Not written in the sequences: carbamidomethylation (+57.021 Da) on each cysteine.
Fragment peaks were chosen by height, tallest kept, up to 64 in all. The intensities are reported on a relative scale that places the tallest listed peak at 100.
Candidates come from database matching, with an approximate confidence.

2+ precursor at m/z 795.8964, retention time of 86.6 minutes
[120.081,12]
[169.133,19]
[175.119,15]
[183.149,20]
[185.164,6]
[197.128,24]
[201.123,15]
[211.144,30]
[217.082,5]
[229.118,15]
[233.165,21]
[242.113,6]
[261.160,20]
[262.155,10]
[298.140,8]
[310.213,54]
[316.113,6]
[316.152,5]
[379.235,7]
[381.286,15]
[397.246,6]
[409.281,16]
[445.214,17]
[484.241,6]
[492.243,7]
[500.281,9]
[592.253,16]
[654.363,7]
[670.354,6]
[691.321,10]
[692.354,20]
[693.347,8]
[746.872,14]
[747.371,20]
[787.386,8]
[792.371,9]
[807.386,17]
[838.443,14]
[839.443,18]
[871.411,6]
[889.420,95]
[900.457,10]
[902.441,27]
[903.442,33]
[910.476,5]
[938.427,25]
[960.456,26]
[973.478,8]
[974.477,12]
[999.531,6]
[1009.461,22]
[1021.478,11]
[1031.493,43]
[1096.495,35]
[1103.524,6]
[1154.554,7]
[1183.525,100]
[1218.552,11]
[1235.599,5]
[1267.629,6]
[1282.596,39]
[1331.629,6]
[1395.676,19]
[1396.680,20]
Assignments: 175.119 y_1; 500.281 y_4; 902.441 y_8; 973.478 y_9; 261.160 b_2; 838.443 y_8-CH4SO; 233.165 a_2; 787.386 p-NH3++; 120.081 imm F
Match: FLLDEAPSM(+15.99)APLDR
Confidence in the match: 0.90
Modifications: oxidation on M9 | Error: +1.4 ppm | Matched intensity: 12% | Bond coverage: 5 of 13 | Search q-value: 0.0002 | From protein: cAMP/cGMP dual specificity phosphodiesterase Rv0805 (Rv0805, P9WP65) | Order not fixed by the main ion series: F1-L2, L3-E5, P7-A10, P11-D13
Probably co-isolated: VPLVSSAMDTVTESR, charge 2, m/z 796.40; its peaks: 197.128 b_2; 310.213 b_3; 409.281 b_4; 492.243 y_4; 692.354 y_6; 807.386 y_7; 938.427 y_8; 1009.461 y_9; 1096.495 y_10; 1183.525 y_11; 1282.596 y_12; 1395.676 y_13

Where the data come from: The sample originates from Mycobacterium tuberculosis H37Rv. The proteins underwent trypsin digestion. Acquired on Orbitrap Eclipse.